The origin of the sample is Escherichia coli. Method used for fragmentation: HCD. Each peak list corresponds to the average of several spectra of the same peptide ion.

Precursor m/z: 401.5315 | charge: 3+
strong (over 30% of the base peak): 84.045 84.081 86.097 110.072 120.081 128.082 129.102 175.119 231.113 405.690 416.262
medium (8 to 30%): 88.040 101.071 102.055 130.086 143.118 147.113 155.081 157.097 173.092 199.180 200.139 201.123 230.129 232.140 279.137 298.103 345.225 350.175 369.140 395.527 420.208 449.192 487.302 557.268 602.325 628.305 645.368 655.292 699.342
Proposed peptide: QFVEAAHESGK
How sure: 99%
Chemical formula: C52H79N15O18
Calculated mass: 1201.5728 Da
Matched intensity: 51%
Cleavages seen: 5 of 10
Protein match: Uncharacterized oxidoreductase YgjR (ygjR, P42599)
Protein's organism: Escherichia coli
Order not shown by the fragments: Q1-E4, E8-G10
What each peak is:
84.045 → imm. E-H2O
84.081 → imm. K-NH3
101.071 → a1
102.055 → imm. E
110.072 → imm. H
120.081 → imm. F
129.102 → y1-H2O
130.086 → y1-NH3
147.113 → y1
279.137 → y5(2+)
350.175 → y7(2+)
395.527 → parent-H2O(3+)
405.690 → y8-H2O(2+)
420.208 → y4
557.268 → y5
628.305 → y6
699.342 → y7